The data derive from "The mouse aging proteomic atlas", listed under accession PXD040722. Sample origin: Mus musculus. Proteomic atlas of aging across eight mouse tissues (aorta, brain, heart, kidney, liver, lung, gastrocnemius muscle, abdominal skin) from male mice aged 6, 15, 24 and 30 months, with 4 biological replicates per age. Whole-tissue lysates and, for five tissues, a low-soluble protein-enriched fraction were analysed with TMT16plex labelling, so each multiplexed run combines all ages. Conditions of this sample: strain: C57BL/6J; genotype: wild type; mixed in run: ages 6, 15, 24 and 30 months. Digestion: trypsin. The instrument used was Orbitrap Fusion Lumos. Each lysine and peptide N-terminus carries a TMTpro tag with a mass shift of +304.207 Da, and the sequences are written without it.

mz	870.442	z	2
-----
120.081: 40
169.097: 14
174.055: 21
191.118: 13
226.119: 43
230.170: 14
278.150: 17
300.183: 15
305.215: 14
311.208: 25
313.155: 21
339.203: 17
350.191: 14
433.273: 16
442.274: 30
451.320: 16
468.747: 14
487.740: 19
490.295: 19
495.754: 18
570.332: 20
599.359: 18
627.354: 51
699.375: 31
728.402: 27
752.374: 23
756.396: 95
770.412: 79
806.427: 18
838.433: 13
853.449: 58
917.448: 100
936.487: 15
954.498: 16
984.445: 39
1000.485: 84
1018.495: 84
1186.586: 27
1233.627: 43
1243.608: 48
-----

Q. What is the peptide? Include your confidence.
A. HQEAM(+15.99)TPAGLAFF (prob. 99%)

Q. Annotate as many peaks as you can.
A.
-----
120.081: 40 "immonium F"
169.097: 14 "internal PA"
174.055: 21 "none"
191.118: 13 "none"
226.119: 43 "internal PAG"
230.170: 14 "none"
278.150: 17 "none"
300.183: 15 "none"
305.215: 14 "intact tag"
311.208: 25 "none"
313.155: 21 "y2"
339.203: 17 "internal PAGL"
350.191: 14 "none"
433.273: 16 "none"
442.274: 30 "b1"
451.320: 16 "none"
468.747: 14 "none"
487.740: 19 "none"
490.295: 19 "none"
495.754: 18 "none"
570.332: 20 "b2"
599.359: 18 "none"
627.354: 51 "none"
699.375: 31 "b3"
728.402: 27 "none"
752.374: 23 "none"
756.396: 95 "none"
770.412: 79 "b4"
806.427: 18 "none"
838.433: 13 "none"
853.449: 58 "b5-CH4SO"
917.448: 100 "b5"
936.487: 15 "none"
954.498: 16 "b6-CH4SO"
984.445: 39 "none"
1000.485: 84 "b6-H2O"
1018.495: 84 "b6"
1186.586: 27 "b8"
1233.627: 43 "none"
1243.608: 48 "b9"
-----

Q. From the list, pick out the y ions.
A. y2.

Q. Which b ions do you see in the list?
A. b1, b2, b3, b4, b5, b6, b8 and b9.

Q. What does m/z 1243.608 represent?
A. m/z 1243.608 is assigned as b9, that is, the first 9 residues (HQEAMTPAG), charge 1+.

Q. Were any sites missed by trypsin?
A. No.